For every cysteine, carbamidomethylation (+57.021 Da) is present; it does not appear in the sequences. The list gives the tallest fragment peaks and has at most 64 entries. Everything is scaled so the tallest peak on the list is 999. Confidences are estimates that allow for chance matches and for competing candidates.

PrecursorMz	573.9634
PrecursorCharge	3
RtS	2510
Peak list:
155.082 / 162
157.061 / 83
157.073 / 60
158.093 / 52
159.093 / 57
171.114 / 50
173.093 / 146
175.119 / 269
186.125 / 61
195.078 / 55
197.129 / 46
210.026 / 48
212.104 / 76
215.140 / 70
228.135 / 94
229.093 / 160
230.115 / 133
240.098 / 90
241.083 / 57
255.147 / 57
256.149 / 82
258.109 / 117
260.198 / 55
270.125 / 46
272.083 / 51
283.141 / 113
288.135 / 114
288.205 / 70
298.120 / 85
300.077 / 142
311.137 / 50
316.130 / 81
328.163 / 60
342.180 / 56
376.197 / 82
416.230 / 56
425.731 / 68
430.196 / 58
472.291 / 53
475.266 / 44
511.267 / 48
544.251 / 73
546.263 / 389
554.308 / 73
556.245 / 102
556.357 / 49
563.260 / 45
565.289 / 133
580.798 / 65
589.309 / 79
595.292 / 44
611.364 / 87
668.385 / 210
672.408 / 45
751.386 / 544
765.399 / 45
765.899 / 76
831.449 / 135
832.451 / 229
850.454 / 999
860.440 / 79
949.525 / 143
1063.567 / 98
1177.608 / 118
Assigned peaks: y(1) +R (175.119); y(2) +L (288.205); y(4) +HE (554.308); y(6) +S[-18.0106]Q (751.386); y(6)^2+ (376.197); y(7) +V (850.454); y(7)^2+ (425.731); y(8) +V (949.525); y(8)^2+ (475.266); y(9) +N (1063.567); y(10) +N (1177.608); y(10)^2+ (589.309); b(2) +AT (173.093); b(4) +QE (430.196); y(1)-17 (158.093); y(7)-18 (832.451); y(10)-17^2+ (580.798); y(13)-18^2+ (765.399); b(2)-18 (155.082); b(3)-18 (283.141); precursor^2+ (860.440); int. TQ-18 (212.104); int. IN (228.135); int. NN (229.093); int. TQ (230.115); int. QE-18 (240.098); int. QE (258.109); int. NNV (328.163); int. INN (342.180); y(13)-18^2+ isotope (765.899)
Potential peptides:
* ATQEINNVVS[-18.0106]QHELR | likely, 80%
* ATQEINNVVSQHE[-18.0106]LR | long shot, 5%
Observed mass: 1718.868 Da

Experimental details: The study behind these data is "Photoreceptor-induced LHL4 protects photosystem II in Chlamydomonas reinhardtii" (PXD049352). Derived from Chlamydomonas reinhardtii. Proteolysis was carried out with trypsin. The instrument in this experiment was Orbitrap Exploris 480.